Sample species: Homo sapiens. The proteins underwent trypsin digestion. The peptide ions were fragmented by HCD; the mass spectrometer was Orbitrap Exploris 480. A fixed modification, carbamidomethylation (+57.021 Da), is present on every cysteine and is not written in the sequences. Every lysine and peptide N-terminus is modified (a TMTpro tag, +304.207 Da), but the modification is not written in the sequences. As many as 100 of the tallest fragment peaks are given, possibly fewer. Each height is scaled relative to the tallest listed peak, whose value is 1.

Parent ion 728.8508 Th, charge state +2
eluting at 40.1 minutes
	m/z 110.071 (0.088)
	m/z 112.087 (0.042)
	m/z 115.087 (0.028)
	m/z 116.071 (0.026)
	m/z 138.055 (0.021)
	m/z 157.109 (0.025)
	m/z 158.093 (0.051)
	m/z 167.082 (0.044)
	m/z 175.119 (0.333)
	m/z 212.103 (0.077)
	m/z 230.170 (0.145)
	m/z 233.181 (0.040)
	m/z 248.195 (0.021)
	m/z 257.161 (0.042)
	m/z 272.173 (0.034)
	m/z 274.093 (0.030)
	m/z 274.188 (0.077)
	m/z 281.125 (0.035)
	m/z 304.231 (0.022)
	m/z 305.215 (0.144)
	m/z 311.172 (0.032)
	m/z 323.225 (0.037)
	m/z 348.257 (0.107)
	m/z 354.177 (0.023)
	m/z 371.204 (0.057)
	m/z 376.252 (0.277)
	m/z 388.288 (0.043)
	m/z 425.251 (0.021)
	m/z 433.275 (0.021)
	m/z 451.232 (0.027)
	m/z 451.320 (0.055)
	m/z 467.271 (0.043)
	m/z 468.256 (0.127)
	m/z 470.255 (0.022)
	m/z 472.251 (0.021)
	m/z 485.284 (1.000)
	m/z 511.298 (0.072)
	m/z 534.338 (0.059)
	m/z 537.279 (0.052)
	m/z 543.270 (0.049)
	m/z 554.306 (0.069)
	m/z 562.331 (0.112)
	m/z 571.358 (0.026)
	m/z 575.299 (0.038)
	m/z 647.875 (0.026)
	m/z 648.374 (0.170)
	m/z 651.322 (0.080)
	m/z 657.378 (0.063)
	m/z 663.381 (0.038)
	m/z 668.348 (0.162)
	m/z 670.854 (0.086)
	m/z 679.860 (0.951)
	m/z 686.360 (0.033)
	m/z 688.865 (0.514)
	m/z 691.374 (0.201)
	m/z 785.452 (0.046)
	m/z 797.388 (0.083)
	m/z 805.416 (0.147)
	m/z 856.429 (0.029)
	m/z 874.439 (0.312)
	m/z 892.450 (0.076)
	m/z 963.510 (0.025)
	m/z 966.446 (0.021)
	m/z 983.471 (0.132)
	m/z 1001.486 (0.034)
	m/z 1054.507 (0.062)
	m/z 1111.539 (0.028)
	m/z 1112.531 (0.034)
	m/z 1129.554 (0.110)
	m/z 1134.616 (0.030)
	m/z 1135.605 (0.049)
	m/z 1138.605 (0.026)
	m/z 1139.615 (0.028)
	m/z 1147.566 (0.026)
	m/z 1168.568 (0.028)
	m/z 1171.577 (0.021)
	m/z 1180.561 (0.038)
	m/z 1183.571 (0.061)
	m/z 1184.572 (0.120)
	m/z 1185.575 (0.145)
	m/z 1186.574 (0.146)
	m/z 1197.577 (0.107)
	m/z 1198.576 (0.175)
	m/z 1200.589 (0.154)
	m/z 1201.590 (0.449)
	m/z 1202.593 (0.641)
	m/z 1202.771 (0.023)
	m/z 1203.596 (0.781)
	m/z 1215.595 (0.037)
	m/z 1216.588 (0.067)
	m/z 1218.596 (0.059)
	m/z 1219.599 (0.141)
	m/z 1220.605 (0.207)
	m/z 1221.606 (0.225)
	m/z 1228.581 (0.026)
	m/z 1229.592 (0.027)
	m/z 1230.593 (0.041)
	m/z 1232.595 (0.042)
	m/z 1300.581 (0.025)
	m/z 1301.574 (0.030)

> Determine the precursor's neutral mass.
By the relation M = (m/z − 1.00728) × 2, M is 1455.687 Da.

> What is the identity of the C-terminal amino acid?
Arginine, i.e. R.

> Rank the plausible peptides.
AWENS[Phospho]PNVR - near certain

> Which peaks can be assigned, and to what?
* 485.284 = y4
* 679.860 = p-H3PO4++
* 175.119 = y1
* 874.439 = b5-H3PO4
* 376.252 = b1
* 691.374 = b3
* 668.348 = y6-H3PO4
* 805.416 = b4
* 305.215 = intact tag
* 983.471 = y8-H3PO4
* 468.256 = y4-NH3
* 562.331 = b2
* 348.257 = a1
* 797.388 = y7-H3PO4
* 274.188 = y2
* 554.306 = y5-H3PO4
* 534.338 = a2
* 371.204 = y3-NH3
* 158.093 = y1-NH3
* 467.271 = y4-H2O
* 257.161 = y2-NH3
* 112.087 = imm R-NH3
* 663.381 = a3
* 311.172 = int(PNV)
* 157.109 = y1-H2O

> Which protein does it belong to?
Protein PRRC2C (PRRC2C, Q9Y520), residues 2256 to 2264.

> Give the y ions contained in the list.
y1, y2 and y4.

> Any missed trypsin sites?
None present.

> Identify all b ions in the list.
b1, b2, b3 and b4.